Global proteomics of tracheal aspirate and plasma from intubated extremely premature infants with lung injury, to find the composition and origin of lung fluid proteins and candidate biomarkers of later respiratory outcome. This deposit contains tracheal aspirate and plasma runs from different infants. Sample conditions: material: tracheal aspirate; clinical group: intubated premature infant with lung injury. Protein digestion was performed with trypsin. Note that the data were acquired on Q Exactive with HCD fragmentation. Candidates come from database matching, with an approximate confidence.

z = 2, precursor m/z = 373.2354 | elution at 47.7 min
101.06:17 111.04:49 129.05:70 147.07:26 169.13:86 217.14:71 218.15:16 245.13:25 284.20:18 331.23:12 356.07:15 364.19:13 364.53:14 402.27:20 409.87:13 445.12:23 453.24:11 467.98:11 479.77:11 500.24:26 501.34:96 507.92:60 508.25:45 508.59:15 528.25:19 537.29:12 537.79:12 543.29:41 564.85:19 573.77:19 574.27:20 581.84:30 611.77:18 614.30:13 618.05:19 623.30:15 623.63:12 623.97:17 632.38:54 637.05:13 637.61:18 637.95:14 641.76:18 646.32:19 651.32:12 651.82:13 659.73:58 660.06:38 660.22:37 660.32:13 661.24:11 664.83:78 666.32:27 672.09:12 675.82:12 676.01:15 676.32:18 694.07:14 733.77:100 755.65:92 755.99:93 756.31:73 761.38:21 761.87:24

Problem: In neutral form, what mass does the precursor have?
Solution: 744.456 Da, calculated as (m/z − 1.00728) × 2.

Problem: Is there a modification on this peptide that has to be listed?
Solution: No, none to report.

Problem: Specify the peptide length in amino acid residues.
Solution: Number of residues: 7.

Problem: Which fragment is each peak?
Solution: 218.15 y2 +AK, 331.23 y3 +L, 402.27 y4 +A, 501.34 y5 +V, 632.38 y6 +M, 245.13 b2 +LM, 217.14 a2

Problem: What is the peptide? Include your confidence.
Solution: LMVALAK
Probability correct: 0.99
Runners-up: none found

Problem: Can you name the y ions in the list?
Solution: y2, y3, y4, y5 and y6.

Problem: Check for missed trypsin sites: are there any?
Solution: No missed sites.